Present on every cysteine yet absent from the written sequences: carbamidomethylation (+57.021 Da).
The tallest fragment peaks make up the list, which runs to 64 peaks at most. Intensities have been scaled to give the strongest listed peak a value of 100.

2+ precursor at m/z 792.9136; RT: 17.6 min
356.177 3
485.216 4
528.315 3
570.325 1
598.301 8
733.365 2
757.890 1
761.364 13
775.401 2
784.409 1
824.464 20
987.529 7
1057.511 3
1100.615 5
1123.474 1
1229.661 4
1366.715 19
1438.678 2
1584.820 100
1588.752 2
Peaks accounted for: b3 (356.18); b4 (485.22); y5 (528.32); b5 (598.30); a6 (733.37); b6 (761.36); precursor-17^2+ (784.41); y8 (824.46); y9 (987.53); b9 (1057.51); y10 (1100.62); y11 (1229.66); y12 (1366.72); precursor (1584.82)
Rank 1: AFHELYPAQPANVK (prob. 0.90)
Molecular formula: C74H109N19O20 | Share of listed intensity explained: 96% | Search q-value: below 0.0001 | Measured neutral mass: 1583.813 Da

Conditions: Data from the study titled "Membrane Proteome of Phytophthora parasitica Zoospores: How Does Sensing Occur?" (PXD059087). The sample was sourced from Phytophthora nicotianae. Experimental condition: material: zoospore flagella membrane fraction; time: zoospore stage; medium: V8 liquid medium, then 2% water agar for 7 days, zoospores released in water; extract: membrane-enriched (Mem-PER), SDS-PAGE gel band in-gel tryptic digest. Digestion of the proteins employed trypsin. Data acquired on timsTOF Pro.